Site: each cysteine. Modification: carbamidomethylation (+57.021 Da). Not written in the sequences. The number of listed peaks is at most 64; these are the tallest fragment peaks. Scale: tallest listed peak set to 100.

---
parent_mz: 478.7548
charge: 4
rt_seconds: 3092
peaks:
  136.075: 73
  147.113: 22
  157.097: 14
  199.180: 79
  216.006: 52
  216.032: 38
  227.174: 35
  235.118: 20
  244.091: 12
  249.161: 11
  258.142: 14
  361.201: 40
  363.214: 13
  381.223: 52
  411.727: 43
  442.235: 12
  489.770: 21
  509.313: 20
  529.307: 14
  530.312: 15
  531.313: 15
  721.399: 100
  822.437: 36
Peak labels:
147.11: y1 +K
381.22: y3 +PH
509.31: y4 +K
721.40: y6 +PD
361.20: y6(2+)
822.44: y7 +T
411.73: y7(2+)
489.77: y9(2+) +GV
227.17: b2 +IL
363.21: y3-18
199.18: a2
157.10: int. GV
235.12: int. PH
244.09: int. NE
258.14: int. GVT
136.08: immonium Y
Leading candidate: ILYGMNELGVTPDKPHK, 0.90
Modified residues: none
Molecular formula: C86H138N22O25S
Calculated monoisotopic mass: 1910.9924 Da
Intensity explained: 79%
Bond coverage: 7 of 16
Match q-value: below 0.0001
Organism: Streptococcus mutans

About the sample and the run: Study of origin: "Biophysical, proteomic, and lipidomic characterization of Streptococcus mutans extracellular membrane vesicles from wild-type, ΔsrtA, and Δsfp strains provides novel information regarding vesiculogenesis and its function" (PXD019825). The analysed material came from Streptococcus mutans serotype C. Conditions of this sample: material: cytoplasmic membrane; medium: Terleckyj defined medium; genotype: srtA deletion. Digestion of the proteins employed trypsin. Mass spectrometer used: Q Exactive HF.